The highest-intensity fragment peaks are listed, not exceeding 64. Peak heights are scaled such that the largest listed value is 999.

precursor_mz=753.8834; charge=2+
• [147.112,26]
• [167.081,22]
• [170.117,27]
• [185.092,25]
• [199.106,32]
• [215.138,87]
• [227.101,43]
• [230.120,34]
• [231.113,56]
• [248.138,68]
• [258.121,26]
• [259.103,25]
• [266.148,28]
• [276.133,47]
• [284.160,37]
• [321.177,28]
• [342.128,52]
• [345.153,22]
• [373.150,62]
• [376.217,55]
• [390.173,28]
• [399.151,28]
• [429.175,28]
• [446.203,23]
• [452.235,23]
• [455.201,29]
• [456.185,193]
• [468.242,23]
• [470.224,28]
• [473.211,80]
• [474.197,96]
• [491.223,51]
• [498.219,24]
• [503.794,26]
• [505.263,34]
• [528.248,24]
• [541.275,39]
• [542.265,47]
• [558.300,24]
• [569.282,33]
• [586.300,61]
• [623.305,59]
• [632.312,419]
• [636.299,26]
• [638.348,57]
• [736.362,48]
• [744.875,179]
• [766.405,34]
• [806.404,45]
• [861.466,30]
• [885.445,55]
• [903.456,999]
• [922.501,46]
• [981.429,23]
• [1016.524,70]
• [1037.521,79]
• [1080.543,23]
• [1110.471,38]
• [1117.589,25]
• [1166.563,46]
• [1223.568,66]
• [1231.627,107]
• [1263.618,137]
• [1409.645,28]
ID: QFNTIPGLMEGTAK, near certain, 99%
Formula: C66H107N17O21S
Theoretical neutral mass: 1505.7548 Da
Intensity explained: 51%
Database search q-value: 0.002
Fragment ions: [(147.112, "y(1)"), (215.138, "int. TI"), (248.138, "a(2)"), (258.121, "b(2)-18"), (259.103, "b(2)-17"), (276.133, "b(2)"), (373.150, "b(3)-17"), (376.217, "y(4)"), (390.173, "b(3)"), (452.235, "y(9)^2"), (473.211, "b(4)-18"), (474.197, "b(4)-17"), (491.223, "b(4)"), (505.263, "y(5)"), (528.248, "int. PGLME"), (586.300, "b(5)-18"), (636.299, "y(6)"), (744.875, "precursor-18^2"), (806.404, "y(8)"), (885.445, "y(9)-18"), (903.456, "y(9)"), (1117.589, "y(11)"), (1231.627, "y(12)")]

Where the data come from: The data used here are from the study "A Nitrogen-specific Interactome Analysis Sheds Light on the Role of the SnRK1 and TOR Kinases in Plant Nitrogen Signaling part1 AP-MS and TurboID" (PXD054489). This one is from Arabidopsis thaliana. Conditions of this sample: strain: PSB-D cell culture; material: cell suspension culture cells. Proteins were cut into peptides with trypsin. Data were collected on Q Exactive.